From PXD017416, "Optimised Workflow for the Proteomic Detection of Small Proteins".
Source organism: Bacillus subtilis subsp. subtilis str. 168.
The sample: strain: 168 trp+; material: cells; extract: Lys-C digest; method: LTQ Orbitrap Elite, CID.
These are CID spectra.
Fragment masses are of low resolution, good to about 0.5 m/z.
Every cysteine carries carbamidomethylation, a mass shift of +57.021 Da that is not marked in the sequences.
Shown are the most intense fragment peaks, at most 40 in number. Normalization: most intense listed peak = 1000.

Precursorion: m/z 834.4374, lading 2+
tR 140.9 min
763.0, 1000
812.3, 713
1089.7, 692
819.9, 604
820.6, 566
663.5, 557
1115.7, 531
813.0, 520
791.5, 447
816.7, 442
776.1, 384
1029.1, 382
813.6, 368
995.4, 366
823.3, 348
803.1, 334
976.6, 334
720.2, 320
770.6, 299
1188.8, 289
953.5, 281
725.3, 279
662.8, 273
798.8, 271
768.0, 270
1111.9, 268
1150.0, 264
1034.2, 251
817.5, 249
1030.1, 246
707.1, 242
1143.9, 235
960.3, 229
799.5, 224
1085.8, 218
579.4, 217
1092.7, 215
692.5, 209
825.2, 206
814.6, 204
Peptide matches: none found
Precursor neutral mass: 1666.860 Da